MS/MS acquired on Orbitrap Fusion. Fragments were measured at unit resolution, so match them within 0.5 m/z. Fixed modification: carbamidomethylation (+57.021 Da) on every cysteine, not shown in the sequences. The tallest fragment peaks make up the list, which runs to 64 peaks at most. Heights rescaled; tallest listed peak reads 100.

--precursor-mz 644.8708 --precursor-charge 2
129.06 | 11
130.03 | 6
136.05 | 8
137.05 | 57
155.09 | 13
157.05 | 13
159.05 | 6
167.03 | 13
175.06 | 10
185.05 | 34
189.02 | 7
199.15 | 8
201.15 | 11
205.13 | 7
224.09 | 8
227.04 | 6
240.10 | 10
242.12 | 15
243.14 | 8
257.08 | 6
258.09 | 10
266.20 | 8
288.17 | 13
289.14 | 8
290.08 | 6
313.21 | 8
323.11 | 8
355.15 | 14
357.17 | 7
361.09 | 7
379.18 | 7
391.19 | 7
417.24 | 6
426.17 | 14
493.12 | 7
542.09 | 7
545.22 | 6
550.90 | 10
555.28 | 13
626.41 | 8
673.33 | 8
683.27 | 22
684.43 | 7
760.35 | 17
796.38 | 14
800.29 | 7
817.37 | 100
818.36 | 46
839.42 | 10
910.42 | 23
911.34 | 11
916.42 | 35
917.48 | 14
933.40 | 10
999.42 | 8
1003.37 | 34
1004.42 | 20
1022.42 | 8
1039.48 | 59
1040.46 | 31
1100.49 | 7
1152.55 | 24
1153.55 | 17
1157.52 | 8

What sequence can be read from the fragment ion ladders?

Charge 2+ and m/z 644.8708 put the neutral mass of the precursor at 1287.727 Da.

y series, reading in from the C-terminus, initial value water plus a proton (19.018):
y? 185.05: +166.03 = residues left unassigned
y? 426.17: +241.12 = a gap that may be K/Q + L/I (this step gives no order)
y? 555.28: +129.11 = E
y? 683.27: +127.99 = K/Q
y? 796.38: +113.11 = L/I
y? 910.42: +114.04 = N
y? 1039.48: +129.06 = E
y? 1152.55: +113.07 = L/I
End of the y ladder to MH+: 136.18 = residues left unassigned

With a proton (1.007) as the starting point, the b ladder from the N-terminus reads:
b? 379.18: +378.17 = residues left unassigned
b? 493.12: +113.94 = N

These singly charged ions give only part of the sequence: <gap 136.18>LENL(K/Q)E<gap 241.12><gap 166.03>. Mass does not tell L from I, so L stands for either.

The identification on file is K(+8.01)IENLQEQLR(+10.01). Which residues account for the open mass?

136.18: K(+8.01), 136.109 by calculation
241.12: QL, 241.143 by calculation
166.03: R(+10.01), 166.109 by calculation
The whole peptide comes to 1287.727 Da, against 1287.727 measured.

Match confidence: confident, 99%
Assigned peaks: 167.03 = y1-H2O, 185.05 = y1, 361.09 = b3-H2O, 379.18 = b3, 426.17 = y3, 493.12 = b4, 555.28 = y4, 683.27 = y5, 684.43 = y5+i, 796.38 = y6, 910.42 = y7, 911.34 = y7+i, 1022.42 = y8-NH3, 1039.48 = y8, 1040.46 = y8+i, 1152.55 = y9, 1153.55 = y9+i